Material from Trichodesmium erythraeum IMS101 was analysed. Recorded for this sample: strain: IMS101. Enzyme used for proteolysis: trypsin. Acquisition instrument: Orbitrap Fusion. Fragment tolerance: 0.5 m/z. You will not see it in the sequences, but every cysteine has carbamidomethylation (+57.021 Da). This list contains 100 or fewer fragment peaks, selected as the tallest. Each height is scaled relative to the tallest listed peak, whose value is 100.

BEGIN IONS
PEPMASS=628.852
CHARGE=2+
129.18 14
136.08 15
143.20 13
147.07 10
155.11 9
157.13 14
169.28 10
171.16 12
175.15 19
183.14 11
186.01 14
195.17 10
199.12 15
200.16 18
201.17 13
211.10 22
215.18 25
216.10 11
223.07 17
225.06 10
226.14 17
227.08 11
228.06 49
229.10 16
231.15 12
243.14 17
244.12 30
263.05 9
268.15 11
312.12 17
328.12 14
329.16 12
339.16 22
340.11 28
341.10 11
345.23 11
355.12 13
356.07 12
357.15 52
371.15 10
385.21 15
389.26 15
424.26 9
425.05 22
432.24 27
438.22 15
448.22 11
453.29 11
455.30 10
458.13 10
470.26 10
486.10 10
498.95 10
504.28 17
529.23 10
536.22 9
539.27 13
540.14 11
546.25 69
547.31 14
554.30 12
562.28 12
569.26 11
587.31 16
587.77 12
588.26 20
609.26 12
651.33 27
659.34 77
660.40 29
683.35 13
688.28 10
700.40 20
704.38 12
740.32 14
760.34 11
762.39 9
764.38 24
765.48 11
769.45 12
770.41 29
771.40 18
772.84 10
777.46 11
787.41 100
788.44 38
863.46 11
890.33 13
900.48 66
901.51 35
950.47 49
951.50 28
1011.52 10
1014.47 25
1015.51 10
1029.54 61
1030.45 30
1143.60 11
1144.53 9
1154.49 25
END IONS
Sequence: LNELQINSLGR [firm]
Elemental formula: C53H93N17O18; Calculated mass: 1255.6884 Da; Intensity explained: 46%; Backbone bonds with an ion: 9 of 10; Measured neutral mass: 1255.689 Da; Order taken from the database: L9-G10
Peak labels: 175.15 y1, 345.23 y3, 432.24 y4, 546.25 y5, 659.34 y6, 787.41 y7, 900.48 y8, 1029.54 y9, 1143.60 y10, 228.06 b2, 357.15 b3, 470.26 b4, 328.12 y3-NH3, 529.23 y5-NH3, 770.41 y7-NH3, 1011.52 y9-H2O, 211.10 b2-NH3, 339.16 b3-H2O, 340.11 b3-NH3, 453.29 b4-NH3, 200.16 a2, 547.31 y5 13C, 660.40 y6 13C, 771.40 y7-NH3 13C, 788.44 y7 13C, 901.51 y8 13C, 1030.45 y9 13C, 1144.53 y10 13C